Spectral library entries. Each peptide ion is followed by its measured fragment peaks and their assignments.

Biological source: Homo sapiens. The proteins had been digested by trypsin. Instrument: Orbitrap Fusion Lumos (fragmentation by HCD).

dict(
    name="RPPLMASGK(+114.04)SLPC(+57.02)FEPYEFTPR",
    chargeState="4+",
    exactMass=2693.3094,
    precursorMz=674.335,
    ms2={159.287: 4, 173.128: 11, 178.210: 55, 178.229: 19, 233.128: (12, "internal-PY-CO"), 233.165: 9, 258.091: (12, "internal-PC(+57.02)"), 261.124: (5, "internal-PY"), 263.243: 6, 277.118: (8, "internal-FE"), 290.419: 6, 327.952: 6, 342.356: 6, 390.169: (7, "internal-EPY"), 405.159: (8, "internal-PC(+57.02)F"), 414.712: 7, 429.087: 6, 455.228: (49, "y7(2+)"), 464.302: (13, "b4"), 520.287: (27, "y4"), 534.205: (14, "internal-PC(+57.02)FE"), 586.956: 7, 595.336: (13, "b5"), 609.339: 7, 627.344: 9, 649.331: (25, "y5"), 666.366: (10, "b6"), 709.875: 11, 710.388: 8, 718.359: 7, 746.884: (13, "b13-NH3(2+)"), 753.417: (8, "b7"), 755.387: (17, "b13(2+)"), 765.885: 8, 812.402: (19, "y6"), 827.451: 17, 828.436: 9, 828.923: (12, "b14(2+)"), 829.418: (14, "b14(2+) iso1"), 880.433: 17, 881.423: 10, 893.447: (9, "b15(2+)"), 893.952: (12, "b15(2+) iso1"), 909.449: (100, "y7"), 1252.672: (13, "b11"), 1519.740: 7}
)
Match confidence: 99%

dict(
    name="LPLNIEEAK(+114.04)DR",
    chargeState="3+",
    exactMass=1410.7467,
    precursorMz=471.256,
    ms2={128.889: 10, 141.101: 14, 175.119: (19, "y1"), 178.205: 59, 178.225: 100, 183.149: (40, "a2"), 187.144: 12, 211.145: (20, "b2"), 224.688: 12, 228.134: (16, "internal-LN"), 229.083: 25, 231.061: 16, 241.078: 13, 259.092: (15, "internal-EE"), 290.146: (26, "y2"), 325.187: (38, "internal-PLN"), 344.110: 81, 395.551: 20, 421.249: (15, "b4-NH3"), 438.273: (41, "b4"), 531.145: 16, 532.285: (47, "y3"), 551.360: (16, "b5"), 555.362: 37, 603.318: (30, "y4"), 611.425: 31, 732.360: (37, "y5"), 843.395: (22, "y6-H2O"), 861.410: (39, "y6"), 924.496: 19, 1088.531: (22, "y8")}
)
Match confidence: 99%

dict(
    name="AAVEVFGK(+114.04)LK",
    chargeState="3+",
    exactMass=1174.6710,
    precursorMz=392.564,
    ms2={110.070: 9, 115.086: (32, "a2"), 117.816: 4, 120.072: 8, 120.080: (100, "Imm-F"), 129.102: (15, "y1-H2O"), 136.075: 10, 141.102: 8, 143.081: (23, "b2"), 143.118: 13, 147.112: (13, "y1"), 149.023: 10, 159.091: 8, 166.053: 7, 171.112: 12, 175.118: 12, 178.219: 94, 183.112: 18, 185.095: 7, 197.129: 8, 201.123: 45, 229.118: 51, 229.154: 10, 242.149: (17, "b3"), 260.197: (13, "y2"), 271.140: 7, 276.160: 29, 300.158: 9, 325.206: 9, 328.190: 8, 354.350: 7, 371.191: (19, "b4"), 375.156: 11, 385.258: 7, 413.251: (14, "internal-GK(+114.04)L"), 447.235: (21, "internal-FGK(+114.04)"), 487.918: 7, 502.337: (18, "y3"), 532.310: 9, 559.356: (50, "y4"), 605.343: 11, 649.404: 10, 706.423: (34, "y5"), 805.493: (19, "y6"), 806.513: 10}
)
Match confidence: 99%